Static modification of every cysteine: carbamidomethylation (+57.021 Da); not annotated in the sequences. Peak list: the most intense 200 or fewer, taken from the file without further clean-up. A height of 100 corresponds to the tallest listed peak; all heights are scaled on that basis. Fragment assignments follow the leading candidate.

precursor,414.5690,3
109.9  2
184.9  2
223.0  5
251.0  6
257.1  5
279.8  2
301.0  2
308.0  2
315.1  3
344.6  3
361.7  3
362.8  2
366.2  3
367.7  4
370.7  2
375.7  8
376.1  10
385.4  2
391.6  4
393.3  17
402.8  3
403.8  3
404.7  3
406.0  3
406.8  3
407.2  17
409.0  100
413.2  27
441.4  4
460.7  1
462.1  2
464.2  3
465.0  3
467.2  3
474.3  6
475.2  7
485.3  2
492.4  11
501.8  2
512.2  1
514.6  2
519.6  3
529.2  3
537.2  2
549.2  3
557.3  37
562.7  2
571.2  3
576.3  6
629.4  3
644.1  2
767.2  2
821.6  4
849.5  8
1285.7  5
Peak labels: 376.1 is b7^2, 393.3 is y3, 409.0 is precursor-18^3, 464.2 is y8^2, 474.3 is y4-18, 485.3 is b5, 492.4 is y4, 557.3 is y10^2, 629.4 is y5, 849.5 is b8
Assignment: KGEGIQHVAFR
How sure: almost certain
Formula: C55H88N18O15
Theoretical neutral mass: 1240.6677 Da
Intensity explained: 53%
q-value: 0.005
Protein match: Methylmalonyl-CoA epimerase (mce, A0A975BNC6)
Position in protein: 73-83
Organism: Desulfonema magnum
Neutral mass: 1240.685 Da
Residues whose order the peaks leave open: G2-E3, G4-I5, A9-R11

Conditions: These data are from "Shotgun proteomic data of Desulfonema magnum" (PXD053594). The sample was taken from Desulfonema magnum str. Montpellier. The sample: material: cells; medium: 3-phenylpropanoate; extract: whole-cell lysate, in-solution tryptic digest (shotgun). Digestion protease: trypsin. The spectra were recorded on Bruker Daltonics amaZon series. Fragment tolerance: 0.5 m/z.